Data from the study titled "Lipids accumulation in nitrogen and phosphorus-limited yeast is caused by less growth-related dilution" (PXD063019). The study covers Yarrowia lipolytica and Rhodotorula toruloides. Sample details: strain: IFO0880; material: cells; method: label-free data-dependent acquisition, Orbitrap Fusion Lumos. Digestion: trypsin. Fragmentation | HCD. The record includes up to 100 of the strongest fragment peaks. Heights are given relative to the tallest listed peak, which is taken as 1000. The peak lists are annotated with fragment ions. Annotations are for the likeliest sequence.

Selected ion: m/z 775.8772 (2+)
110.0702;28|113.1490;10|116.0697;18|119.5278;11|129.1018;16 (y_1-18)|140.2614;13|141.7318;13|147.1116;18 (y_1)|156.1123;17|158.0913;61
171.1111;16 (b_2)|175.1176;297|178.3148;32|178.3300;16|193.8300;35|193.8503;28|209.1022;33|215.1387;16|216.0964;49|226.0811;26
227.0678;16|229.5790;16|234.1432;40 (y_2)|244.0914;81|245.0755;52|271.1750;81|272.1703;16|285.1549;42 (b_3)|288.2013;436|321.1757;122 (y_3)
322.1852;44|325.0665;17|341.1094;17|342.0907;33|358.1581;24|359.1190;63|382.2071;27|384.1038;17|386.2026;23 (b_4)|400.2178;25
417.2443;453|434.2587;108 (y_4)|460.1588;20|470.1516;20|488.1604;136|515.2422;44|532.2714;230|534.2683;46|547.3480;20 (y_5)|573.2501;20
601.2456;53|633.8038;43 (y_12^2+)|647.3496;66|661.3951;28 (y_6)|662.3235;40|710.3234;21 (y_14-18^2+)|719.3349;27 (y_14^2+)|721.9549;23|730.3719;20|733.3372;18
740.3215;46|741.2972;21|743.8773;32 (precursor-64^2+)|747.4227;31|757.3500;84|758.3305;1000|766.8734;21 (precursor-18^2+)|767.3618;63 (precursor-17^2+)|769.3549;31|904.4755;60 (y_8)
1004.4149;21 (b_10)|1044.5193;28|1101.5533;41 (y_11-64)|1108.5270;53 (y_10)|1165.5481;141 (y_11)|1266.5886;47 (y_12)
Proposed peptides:
1. IGNTGGM[Oxidation]NENILSSK - 0.99
Modifications: oxidation on M7; Formula: C62H107N19O25S; Calculated mass: 1549.7406 Da; Error: -0.5 ppm; Matched intensity: 20%; Bond coverage: 12 of 14; Observed mass: 1549.740 Da